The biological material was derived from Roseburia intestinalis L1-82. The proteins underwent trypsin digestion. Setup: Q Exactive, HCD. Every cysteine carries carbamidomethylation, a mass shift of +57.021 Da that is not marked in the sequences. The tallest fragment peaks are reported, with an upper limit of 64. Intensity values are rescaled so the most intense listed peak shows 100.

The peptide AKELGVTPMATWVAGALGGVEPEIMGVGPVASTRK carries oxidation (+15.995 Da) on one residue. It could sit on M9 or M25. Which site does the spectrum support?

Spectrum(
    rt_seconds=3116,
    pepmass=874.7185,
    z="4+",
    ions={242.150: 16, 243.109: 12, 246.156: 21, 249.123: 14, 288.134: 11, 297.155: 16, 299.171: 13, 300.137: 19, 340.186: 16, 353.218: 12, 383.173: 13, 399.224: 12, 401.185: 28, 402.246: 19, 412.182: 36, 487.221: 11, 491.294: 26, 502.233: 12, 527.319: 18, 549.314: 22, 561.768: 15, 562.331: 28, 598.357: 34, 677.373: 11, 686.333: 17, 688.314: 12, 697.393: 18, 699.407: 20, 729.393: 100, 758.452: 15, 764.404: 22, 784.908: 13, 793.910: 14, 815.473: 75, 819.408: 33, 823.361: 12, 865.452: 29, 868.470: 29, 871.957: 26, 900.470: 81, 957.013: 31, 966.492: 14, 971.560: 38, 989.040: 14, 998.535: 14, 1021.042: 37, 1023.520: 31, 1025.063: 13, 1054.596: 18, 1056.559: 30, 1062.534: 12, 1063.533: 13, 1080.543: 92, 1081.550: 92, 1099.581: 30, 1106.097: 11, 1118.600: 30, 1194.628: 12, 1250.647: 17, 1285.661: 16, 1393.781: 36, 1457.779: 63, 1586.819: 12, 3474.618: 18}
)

The signal assigned to y14++ at 729.393, y18++ at 900.470 and y14 at 1457.779 is compatible with M25 and not with M9. The position is M25, as in AKELGVTPMATWVAGALGGVEPEIM(ox)GVGPVASTRK.

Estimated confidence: high, 99%
Fragment assignments:
491.294	y4
562.331	y5
758.452	y7
815.473	y8
971.560	y10
1118.600	y11
1457.779	y14
729.393	y14++
1586.819	y15
793.910	y15++
871.957	y17++
900.470	y18++
957.013	y19++
1021.042	y21++
1056.559	y22++
1106.097	y23++
598.357	b6
699.407	b7
998.535	b10
1099.581	b11
1285.661	b12
1054.596	y11-CH4SO
1393.781	y14-CH4SO
697.393	y14-CH4SO++
784.908	y15-H2O++
989.040	y21-CH4SO++
868.470	b18-H2O++
242.150	internal GAL
288.134	internal TW
299.171	internal VAGA
300.137	internal PMA
340.186	internal PEI
353.218	internal VGPV
399.224	internal ELGV
401.185	internal TPMA
487.221	internal PEIM(ox)
686.333	internal PMATWV
Likely also present: TFPQADFTYINAGIGGTTSQFGVAR (3+, m/z 873.77): y2 246.156, b2 249.123, y4 402.246, y5 549.314, y6 677.373, y7 764.404, y8 865.452, y10 1023.520, y11 1080.543, y13 1250.647